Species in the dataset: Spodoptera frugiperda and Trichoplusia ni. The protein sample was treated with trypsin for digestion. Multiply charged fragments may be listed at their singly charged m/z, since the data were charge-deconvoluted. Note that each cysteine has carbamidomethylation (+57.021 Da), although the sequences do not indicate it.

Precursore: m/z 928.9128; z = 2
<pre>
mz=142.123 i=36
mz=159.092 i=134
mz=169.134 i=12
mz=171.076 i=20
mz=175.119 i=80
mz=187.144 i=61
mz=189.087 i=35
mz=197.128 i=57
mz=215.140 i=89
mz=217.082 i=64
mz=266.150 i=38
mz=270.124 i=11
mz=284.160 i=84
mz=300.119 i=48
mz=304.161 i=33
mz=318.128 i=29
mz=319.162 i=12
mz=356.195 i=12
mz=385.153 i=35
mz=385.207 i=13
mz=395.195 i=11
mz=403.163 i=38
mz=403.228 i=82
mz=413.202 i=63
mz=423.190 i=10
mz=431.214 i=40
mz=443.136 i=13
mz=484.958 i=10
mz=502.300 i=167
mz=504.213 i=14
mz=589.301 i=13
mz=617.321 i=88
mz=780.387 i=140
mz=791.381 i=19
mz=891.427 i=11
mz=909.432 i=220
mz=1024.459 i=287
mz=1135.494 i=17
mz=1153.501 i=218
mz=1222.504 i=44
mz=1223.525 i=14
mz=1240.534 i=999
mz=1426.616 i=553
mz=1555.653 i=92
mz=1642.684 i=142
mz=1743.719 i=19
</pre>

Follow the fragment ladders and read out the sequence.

With a charge of 2+, the precursor at m/z 928.9128 amounts to 1855.811 Da as a neutral molecule.

The y ladder begins at 19.018 (water plus a proton) and is read from the C-terminus:
y1 175.119: +156.101 = R
y2 304.161: +129.042 = E
y3 403.228: +99.067 = V
y4 502.300: +99.072 = V
y5 617.321: +115.021 = D
y6 780.387: +163.066 = Y
y7 909.432: +129.045 = E
y8 1024.459: +115.027 = D
y9 1153.501: +129.042 = E
y10 1240.534: +87.033 = S
y11 1426.616: +186.082 = W
y12 1555.653: +129.037 = E
y13 1642.684: +87.031 = S
y14 1743.719: +101.035 = T
Gap between the last y ion and the whole peptide (MH+): 113.10 = L/I

b ions, from the N-terminus, starting at a proton (1.007):
b2 215.140: +214.133 = a gap (could be L/I + T, in either order)
b4 431.214: +216.074 = a gap (could be D + T, or E + S, in either order)

The peptide matched here is LTSEWSEDEYDVVER; its mass is calculated as 1855.811 Da. Caveat: nothing in these steps tells L from I.

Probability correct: 0.99
Fragment assignments:
mz,ion
159.092,immonium W
171.076,internal-TS-H2O
175.119,y_1
187.144,a_2
189.087,internal-TS
197.128,b_2-H2O
215.140,b_2
217.082,internal-SE
284.160,b_3-H2O
300.119,internal-TSE-H2O
304.161,y_2
318.128,internal-TSE
385.153,internal-SEW-H2O
403.163,internal-SEW
403.228,y_3
413.202,b_4-H2O
431.214,b_4
502.300,y_4
617.321,y_5
780.387,y_6
891.427,y_7-H2O
909.432,y_7
1024.459,y_8
1135.494,y_9-H2O
1153.501,y_9
1240.534,y_10
1426.616,y_11
1555.653,y_12
1642.684,y_13
1743.719,y_14